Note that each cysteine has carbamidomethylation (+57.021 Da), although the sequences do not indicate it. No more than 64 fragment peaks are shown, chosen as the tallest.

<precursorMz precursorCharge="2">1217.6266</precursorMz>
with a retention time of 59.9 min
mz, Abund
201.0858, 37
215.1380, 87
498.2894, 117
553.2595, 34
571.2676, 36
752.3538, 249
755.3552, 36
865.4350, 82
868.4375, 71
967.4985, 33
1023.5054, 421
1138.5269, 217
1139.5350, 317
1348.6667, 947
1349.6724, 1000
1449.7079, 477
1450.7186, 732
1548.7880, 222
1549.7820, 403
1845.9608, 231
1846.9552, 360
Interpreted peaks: 752.3538: y7; 865.4350: y8; 1023.5054: y10; 1138.5269: y11; 1348.6667: y13; 1449.7079: y14; 1548.7880: y15; 1845.9608: y18; 215.1380: b2; 571.2676: b6-H2O; 755.3552: b8-H2O; 868.4375: b9-H2O; 967.4985: b10-H2O; 201.0858: int(AE); 498.2894: int(PSIVT); 1349.6724: y13 isotope; 1450.7186: y14 isotope; 1549.7820: y15 isotope; 1846.9552: y18 isotope
Suggested sequence: TLAESSPSIVTPLN(deam)SAIGYENAAK (very likely)
Modifications: deamidation on N14
Precursor error: +4.6 ppm
Matched intensity: 94%
Precursor neutral mass: 2433.239 Da
Order not fixed by the main ion series: T1-L2, A3-S6, P7-I9, P12-L13, S15-A16, G18-K24

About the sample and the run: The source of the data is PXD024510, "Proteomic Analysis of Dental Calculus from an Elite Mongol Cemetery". Shotgun palaeoproteomics of ancient human dental calculus from Mongol-era elite individuals in permafrost burials was used to detect dietary proteins, especially milk proteins from yak, horse, cattle and sheep/goat. Calculus from 11 adult individuals was analysed, one run per individual, with no experimental groups. Proteins were cut into peptides with trypsin.